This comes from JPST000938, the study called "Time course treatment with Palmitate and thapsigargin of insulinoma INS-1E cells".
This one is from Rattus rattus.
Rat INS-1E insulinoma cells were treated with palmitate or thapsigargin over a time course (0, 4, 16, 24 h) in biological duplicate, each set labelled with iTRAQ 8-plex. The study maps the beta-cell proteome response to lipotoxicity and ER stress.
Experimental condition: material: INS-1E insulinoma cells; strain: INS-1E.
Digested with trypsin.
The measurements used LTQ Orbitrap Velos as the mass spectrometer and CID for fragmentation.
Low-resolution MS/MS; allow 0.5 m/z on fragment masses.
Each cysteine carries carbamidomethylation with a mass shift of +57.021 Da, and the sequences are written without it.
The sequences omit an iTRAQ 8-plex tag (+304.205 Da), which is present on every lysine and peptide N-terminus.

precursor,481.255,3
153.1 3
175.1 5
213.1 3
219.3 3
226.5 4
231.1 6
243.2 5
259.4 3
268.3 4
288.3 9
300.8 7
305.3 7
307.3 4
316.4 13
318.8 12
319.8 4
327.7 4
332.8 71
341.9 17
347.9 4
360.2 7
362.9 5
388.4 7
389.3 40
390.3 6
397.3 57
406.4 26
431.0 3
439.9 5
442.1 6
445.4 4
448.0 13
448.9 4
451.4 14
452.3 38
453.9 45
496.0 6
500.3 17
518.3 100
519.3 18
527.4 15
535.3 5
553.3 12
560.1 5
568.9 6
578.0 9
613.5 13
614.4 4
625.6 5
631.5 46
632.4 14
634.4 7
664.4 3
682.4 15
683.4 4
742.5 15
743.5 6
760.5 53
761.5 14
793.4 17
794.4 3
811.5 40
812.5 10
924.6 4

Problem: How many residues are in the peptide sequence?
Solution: It has 9 residues.

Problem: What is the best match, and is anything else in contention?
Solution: M(+15.99)TEELETLR, 99%

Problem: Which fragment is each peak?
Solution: 175.1 is y1, 288.3 is y2, 316.4 is y5(2+), 341.9 is b3(2+), 389.3 is y3, 390.3 is y3 isotope, 397.3 is b4-H2O(2+), 406.4 is b4(2+), 445.4 is y7(2+), 452.3 is b1, 453.9 is b5-H2O(2+), 496.0 is y8(2+), 518.3 is y4, 519.3 is y4 isotope, 527.4 is b6(2+), 535.3 is b2-H2O, 553.3 is b2, 568.9 is b7-H2O(2+), 578.0 is b7(2+), 613.5 is y5-H2O, 631.5 is y5, 632.4 is y5 isotope, 634.4 is b8(2+), 664.4 is b3-H2O, 682.4 is b3, 683.4 is b3 isotope, 742.5 is y6-H2O, 760.5 is y6, 761.5 is y6 isotope, 793.4 is b4-H2O, 794.4 is b4-H2O isotope, 811.5 is b4, 812.5 is b4 isotope, 924.6 is b5

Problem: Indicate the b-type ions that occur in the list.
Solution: b1, b2, b3, b4, b5, b6, b7 and b8.

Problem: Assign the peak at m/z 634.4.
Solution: It is b8(2+) at m/z 634.4: the first 8 residues (MTEELETL), charge 2+.